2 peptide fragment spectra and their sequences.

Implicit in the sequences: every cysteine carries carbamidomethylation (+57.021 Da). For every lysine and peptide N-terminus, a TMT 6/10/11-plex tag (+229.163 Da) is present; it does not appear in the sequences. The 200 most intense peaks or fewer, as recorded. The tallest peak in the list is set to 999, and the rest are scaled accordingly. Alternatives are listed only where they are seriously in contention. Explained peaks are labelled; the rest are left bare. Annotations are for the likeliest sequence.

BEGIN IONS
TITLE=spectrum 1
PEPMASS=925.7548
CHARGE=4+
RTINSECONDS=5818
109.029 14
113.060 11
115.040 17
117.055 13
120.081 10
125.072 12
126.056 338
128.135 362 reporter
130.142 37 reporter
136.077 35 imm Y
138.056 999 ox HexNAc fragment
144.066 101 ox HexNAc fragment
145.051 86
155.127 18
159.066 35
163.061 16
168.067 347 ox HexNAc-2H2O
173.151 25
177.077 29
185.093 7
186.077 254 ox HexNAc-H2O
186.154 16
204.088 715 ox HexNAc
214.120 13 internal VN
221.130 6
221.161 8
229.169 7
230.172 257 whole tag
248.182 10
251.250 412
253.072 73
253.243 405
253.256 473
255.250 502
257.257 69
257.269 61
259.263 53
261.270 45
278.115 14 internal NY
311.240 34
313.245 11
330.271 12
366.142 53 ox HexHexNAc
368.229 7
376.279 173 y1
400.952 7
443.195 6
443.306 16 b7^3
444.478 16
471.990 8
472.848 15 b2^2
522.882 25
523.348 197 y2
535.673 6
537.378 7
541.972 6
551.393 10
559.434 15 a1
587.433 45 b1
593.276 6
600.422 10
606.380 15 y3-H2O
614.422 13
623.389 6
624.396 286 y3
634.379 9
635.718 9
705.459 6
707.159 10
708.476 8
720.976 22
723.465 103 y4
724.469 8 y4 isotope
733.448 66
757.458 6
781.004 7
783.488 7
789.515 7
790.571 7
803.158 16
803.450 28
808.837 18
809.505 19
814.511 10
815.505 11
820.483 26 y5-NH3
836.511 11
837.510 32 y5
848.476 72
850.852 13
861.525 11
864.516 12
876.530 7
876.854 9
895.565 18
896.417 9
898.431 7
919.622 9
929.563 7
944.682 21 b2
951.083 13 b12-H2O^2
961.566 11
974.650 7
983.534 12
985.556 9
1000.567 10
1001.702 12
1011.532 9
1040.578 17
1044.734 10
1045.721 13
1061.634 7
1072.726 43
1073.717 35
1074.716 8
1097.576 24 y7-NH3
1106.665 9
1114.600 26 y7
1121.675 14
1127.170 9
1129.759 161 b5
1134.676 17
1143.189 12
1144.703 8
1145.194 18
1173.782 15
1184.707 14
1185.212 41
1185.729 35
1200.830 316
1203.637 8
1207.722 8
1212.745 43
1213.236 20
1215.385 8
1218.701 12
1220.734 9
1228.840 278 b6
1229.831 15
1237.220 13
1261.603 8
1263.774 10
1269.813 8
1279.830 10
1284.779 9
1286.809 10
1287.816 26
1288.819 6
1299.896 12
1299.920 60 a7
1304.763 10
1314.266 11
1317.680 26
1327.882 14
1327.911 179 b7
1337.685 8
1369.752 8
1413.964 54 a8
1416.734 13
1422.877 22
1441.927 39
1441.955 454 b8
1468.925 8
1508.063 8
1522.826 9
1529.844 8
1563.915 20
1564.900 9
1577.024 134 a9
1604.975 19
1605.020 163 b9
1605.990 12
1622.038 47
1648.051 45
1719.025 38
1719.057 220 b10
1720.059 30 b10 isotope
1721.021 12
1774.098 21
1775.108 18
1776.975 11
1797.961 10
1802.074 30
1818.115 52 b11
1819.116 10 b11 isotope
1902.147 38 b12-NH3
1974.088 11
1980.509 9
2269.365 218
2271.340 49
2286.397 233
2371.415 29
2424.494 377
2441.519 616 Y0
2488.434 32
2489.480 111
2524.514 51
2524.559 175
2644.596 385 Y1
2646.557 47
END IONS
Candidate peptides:
1. KKGAGVVNYNVTFK, glycosylated (about 1257 Da of glycan, composition uncertain), taking the precursor as the M+1 isotope peak (confidence 0.90)

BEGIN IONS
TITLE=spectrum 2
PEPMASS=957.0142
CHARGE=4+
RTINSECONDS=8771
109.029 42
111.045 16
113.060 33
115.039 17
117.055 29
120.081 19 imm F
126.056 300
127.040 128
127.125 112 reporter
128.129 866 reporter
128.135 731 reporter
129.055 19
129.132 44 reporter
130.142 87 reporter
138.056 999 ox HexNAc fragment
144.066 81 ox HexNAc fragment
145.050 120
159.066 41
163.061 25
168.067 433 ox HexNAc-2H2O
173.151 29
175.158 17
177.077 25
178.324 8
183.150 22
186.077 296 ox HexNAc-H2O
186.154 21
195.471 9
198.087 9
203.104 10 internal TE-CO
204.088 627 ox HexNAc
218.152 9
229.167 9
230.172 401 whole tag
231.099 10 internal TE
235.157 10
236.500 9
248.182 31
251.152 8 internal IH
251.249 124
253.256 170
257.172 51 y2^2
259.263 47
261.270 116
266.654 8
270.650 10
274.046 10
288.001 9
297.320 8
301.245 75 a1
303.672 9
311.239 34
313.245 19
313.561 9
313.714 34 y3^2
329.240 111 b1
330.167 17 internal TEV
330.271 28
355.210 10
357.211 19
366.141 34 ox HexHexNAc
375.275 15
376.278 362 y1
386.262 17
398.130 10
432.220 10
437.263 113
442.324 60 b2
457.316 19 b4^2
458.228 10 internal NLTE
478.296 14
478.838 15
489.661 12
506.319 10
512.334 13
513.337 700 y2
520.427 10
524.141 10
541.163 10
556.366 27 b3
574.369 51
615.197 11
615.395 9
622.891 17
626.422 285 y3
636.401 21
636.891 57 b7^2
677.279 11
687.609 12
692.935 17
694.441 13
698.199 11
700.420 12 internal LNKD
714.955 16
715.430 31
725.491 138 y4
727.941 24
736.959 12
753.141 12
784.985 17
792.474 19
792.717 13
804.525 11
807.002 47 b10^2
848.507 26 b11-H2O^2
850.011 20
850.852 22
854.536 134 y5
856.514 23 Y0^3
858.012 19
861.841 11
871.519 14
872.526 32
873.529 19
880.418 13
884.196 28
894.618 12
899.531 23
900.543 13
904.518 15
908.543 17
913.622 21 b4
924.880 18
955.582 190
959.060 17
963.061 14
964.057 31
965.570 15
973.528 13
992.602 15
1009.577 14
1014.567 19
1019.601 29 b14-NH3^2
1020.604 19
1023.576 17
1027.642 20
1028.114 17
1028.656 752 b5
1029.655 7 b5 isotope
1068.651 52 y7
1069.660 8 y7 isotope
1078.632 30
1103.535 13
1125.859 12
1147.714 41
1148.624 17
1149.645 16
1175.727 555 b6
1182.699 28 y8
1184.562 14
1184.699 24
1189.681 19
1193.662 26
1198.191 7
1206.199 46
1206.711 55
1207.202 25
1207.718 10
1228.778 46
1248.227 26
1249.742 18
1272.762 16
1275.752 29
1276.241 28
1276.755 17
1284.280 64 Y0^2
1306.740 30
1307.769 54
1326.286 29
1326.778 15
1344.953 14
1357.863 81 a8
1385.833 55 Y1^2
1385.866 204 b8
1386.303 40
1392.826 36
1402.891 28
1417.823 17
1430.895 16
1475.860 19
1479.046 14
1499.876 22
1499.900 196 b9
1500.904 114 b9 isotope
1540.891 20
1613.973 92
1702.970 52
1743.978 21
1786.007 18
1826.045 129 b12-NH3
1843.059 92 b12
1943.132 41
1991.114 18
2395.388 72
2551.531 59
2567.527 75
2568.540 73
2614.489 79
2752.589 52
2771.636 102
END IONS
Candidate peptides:
1. VLNKDFPLNLTEVIHK carrying about 1257 Da of N-glycan of unsettled composition (confidence 0.90)

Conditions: The sample was obtained from Mytilus galloprovincialis. Recorded for this sample: material: oocytes; multiplexed conditions: seawater control, DMSO 1.5 M, ethylene glycol 1.5 M, each cryoprotectant with flash freezing or monitored slow freezing; fraction: 8. Enzyme: trypsin. Instrument for these spectra: LTQ Orbitrap Elite.